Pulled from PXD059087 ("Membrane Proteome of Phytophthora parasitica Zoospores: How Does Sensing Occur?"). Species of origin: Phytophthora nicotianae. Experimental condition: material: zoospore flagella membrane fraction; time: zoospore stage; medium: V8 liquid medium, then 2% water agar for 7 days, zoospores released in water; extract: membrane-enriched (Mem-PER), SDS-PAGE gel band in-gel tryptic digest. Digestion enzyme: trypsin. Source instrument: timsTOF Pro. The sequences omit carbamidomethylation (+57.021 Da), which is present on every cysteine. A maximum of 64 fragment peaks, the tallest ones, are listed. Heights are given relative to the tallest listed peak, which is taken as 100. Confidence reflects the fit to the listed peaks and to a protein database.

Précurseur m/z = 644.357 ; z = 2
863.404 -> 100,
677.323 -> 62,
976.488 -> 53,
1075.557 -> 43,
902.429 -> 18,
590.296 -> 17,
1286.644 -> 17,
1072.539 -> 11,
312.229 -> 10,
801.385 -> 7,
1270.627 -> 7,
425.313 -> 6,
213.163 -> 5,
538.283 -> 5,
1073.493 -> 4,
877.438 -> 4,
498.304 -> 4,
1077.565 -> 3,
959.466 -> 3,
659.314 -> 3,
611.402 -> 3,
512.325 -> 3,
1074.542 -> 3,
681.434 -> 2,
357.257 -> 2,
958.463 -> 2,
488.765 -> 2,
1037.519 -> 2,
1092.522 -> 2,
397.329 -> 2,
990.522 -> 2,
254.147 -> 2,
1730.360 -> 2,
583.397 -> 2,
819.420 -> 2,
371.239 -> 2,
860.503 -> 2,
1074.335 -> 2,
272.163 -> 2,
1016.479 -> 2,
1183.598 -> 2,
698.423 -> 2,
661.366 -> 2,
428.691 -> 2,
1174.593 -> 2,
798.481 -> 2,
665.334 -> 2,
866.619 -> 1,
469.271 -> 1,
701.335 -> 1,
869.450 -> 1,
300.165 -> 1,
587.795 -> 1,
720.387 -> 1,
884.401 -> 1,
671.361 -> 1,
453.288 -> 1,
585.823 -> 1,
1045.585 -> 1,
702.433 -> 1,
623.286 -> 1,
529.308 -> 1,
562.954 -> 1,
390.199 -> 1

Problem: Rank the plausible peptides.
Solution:
- VIVLWSANTER (firm, 99%)

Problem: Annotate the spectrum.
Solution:
b2	213.16
b3	312.23
b4	425.31
int(IVLW)	512.33
y9++	538.28
y10-H2O++	585.82
y5	590.30
y6-H2O	659.31
y6	677.32
b6	698.42
y7	863.40
y8-NH3	959.47
y8	976.49
y9	1075.56
Probable second peptide in the scan: LTGITTYFADGK [z=2] - b3 272.16, y4 390.20, y7 801.39, y8 902.43, y10 1072.54